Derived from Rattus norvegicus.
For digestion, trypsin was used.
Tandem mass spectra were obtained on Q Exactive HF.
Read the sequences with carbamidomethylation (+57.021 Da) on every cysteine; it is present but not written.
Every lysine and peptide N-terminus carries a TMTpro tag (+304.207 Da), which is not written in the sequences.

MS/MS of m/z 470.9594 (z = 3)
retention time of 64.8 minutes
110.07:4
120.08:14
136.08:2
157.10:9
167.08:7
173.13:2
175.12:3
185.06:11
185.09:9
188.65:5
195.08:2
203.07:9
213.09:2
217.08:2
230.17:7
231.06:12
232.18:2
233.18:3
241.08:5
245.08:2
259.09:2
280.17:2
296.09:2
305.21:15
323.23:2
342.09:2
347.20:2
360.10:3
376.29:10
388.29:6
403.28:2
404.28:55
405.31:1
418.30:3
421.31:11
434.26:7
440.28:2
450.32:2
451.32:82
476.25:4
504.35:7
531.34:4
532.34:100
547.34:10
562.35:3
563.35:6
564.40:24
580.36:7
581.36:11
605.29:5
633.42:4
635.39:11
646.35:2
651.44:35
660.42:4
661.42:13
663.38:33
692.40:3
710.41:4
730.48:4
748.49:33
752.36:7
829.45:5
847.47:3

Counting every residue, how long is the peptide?
Length: 7 residues.

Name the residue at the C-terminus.
Lysine, K.

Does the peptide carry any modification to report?
No, none.

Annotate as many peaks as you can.
157.10 [internal PS-CO] | 167.08 [internal PS-H2O] | 185.09 [internal PS] | 305.21 [cleaved tag] | 376.29 [a1] | 404.28 [b1] | 451.32 [y1] | 504.35 [a2] | 532.34 [b2] | 564.40 [y2] | 633.42 [y3-H2O] | 635.39 [a3] | 646.35 [b3-NH3] | 651.44 [y3] | 663.38 [b3] | 730.48 [y4-H2O] | 748.49 [y4] | 829.45 [b5-H2O] | 847.47 [b5]

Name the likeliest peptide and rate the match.
VQMPSLK
Conf.: 99%
Lower-ranked matches: none in contention
Likely interfering peptide: ELIFEETAR [z=3] - 175.12 [y1] | 347.20 [y3] | 476.25 [y4] | 547.34 [b2] | 605.29 [y5] | 660.42 [b3] | 752.36 [y6]